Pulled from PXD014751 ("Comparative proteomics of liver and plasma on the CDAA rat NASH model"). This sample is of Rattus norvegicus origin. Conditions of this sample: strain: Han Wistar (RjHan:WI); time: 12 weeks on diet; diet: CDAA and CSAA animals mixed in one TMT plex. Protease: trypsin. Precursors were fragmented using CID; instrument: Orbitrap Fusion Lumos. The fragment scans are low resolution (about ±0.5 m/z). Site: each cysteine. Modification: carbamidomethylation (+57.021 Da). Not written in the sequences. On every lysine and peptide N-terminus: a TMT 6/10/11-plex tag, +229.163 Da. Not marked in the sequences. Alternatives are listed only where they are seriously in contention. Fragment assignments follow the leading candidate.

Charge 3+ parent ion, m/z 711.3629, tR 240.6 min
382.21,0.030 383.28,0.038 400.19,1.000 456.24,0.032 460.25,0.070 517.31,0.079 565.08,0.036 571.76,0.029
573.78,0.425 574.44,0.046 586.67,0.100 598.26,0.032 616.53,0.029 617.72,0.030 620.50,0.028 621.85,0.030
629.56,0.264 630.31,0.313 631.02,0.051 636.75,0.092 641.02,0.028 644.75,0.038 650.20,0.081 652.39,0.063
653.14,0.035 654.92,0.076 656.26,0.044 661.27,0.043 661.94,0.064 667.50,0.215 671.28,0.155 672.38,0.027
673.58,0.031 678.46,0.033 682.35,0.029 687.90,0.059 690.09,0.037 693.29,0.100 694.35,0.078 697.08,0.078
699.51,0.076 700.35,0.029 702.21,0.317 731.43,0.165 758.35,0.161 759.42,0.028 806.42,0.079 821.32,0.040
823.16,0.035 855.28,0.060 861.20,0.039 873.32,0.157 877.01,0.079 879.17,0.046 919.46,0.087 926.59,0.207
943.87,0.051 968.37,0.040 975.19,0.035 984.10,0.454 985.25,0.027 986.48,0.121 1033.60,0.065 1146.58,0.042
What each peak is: 671.28 -> y(6); 758.35 -> y(7); 873.32 -> y(8); 986.48 -> y(9); 693.29 -> b(5); 806.42 -> b(6); 919.46 -> b(7); 1033.60 -> b(8); 1146.58 -> b(9); 573.78 -> b(9)^2; 630.31 -> b(10)^2; 687.90 -> b(11)^2; 731.43 -> b(12)^2; 877.01 -> b(15)^2; 926.59 -> b(16)^2; 984.10 -> b(17)^2; 855.28 -> y(8)-18; 672.38 -> y(6) isotope; 759.42 -> y(7) isotope
Sequences that fit:
1) DGSGFLINLIDSPGHVDF, 0.99
PTMs: only the fixed ones | Chemical formula: C94[13C]4H147N22[15N]O30 | Monoisotopic mass: 2131.0789 Da | Bond coverage: 11 of 17 | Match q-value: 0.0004 | Source protein: Elongation factor 2 (Eef2, P05197) | Location: 94-111 | Neutral mass: 2131.067 Da | Peptide ends: one end was not made by the enzyme | Order not shown by the fragments: D1-F5, P13-H15